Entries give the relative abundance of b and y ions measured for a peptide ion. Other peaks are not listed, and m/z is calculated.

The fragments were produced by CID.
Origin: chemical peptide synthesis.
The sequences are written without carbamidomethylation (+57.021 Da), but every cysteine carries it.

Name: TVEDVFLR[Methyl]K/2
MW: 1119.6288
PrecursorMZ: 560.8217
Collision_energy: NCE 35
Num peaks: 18
201.123 20 b2
317.230 9 y2
330.166 6 b3
338.729 6 y5(2+)
396.242 8 y6(2+)
430.314 15 y3
445.193 21 b4
460.764 93 y7(2+)
487.769 2 b8(2+)
510.298 15 y8(2+)
544.261 6 b5
577.382 51 y4
676.450 47 y5
691.330 2 b6
791.477 44 y6
804.414 1 b7
920.520 100 y7
974.531 15 b8

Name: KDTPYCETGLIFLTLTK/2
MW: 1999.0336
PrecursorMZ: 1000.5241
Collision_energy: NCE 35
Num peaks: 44
345.177 12 b3
361.245 14 y3
442.230 2 b4
462.292 43 y4
498.211 5 b8(2+)
503.321 2 y9(2+)
526.721 5 b9(2+)
553.845 7 y10(2+)
575.376 33 y5
583.263 2 b10(2+)
605.293 5 b5
618.366 2 y11(2+)
639.805 10 b11(2+)
698.381 5 y12(2+)
713.340 14 b12(2+)
722.445 83 y6
765.324 21 b6
769.882 10 b13(2+)
779.913 5 y13(2+)
820.405 12 b14(2+)
828.439 69 y14(2+)
835.529 43 y7
876.948 29 b15(2+)
878.963 93 y15(2+)
894.366 38 b7
927.471 43 b16(2+)
936.477 26 y16(2+)
948.613 17 y8
1005.634 19 y9
1052.435 10 b9
1106.682 74 y10
1165.519 33 b10
1235.725 48 y11
1278.604 88 b11
1395.755 52 y12
1425.672 33 b12
1538.756 38 b13
1558.819 14 y13
1639.804 21 b14
1655.871 100 y14
1752.888 24 b15
1756.919 26 y15
1853.935 17 b16
1871.946 14 y16

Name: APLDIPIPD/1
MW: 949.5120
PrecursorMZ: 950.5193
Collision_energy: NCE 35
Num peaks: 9
282.181 1 b3
397.208 12 b4
441.234 28 y4
510.292 64 b5
554.318 4 y5
607.345 16 b6
720.429 100 b7
817.482 3 b8
879.482 1 y8

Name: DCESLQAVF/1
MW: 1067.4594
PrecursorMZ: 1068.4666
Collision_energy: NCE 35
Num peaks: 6
464.250 2 y4
605.224 3 b5
733.282 8 b6
804.319 35 b7
903.388 100 b8
953.440 1 y8

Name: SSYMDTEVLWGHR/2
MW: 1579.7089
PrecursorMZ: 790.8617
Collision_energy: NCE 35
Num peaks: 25
312.178 7 y2
338.135 10 b3
369.199 52 y3
448.741 1 y7(2+)
469.175 4 b4
499.264 3 y8(2+)
555.279 100 y4
556.778 23 y9(2+)
584.202 11 b5
622.298 25 y10(2+)
668.363 92 y5
685.250 10 b6
703.830 54 y11(2+)
747.346 7 y12(2+)
767.431 66 y6
814.292 8 b7
896.474 37 y7
913.361 18 b8
997.521 59 y8
1026.445 20 b9
1112.548 64 y9
1212.524 18 b10
1243.589 21 y10
1269.546 3 b11
1406.604 20 b12

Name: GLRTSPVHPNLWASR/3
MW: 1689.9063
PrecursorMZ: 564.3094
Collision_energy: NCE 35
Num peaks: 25
175.119 2 y1
262.151 3 y2
306.677 3 b6(2+)
327.214 1 b3
333.188 11 y3
356.211 1 b7(2+)
422.227 62 y7(2+)
424.741 54 b8(2+)
473.267 6 b9(2+)
490.757 14 y8(2+)
515.294 3 b5
519.267 22 y4
530.288 10 b10(2+)
586.830 9 b11(2+)
588.817 1 y10(2+)
632.352 20 y5
679.870 4 b12(2+)
682.857 2 y12(2+)
711.415 75 b7
715.389 7 b13(2+)
746.394 15 y6
758.905 3 b14(2+)
843.447 100 y7
848.474 60 b8
980.506 2 y8

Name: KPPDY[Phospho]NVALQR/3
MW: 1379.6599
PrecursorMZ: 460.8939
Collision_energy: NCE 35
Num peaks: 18
175.119 1 y1
208.634 5 y3(2+)
244.153 11 y4(2+)
293.687 3 y5(2+)
303.178 19 y2
398.157 4 b6(2+)
416.262 65 y3
438.235 5 b4
447.691 100 b7(2+)
483.210 49 b8(2+)
487.299 71 y4
539.752 10 b9(2+)
578.263 1 y9(2+)
586.367 2 y5
603.781 3 b10(2+)
795.307 17 b6
894.376 12 b7
965.413 3 b8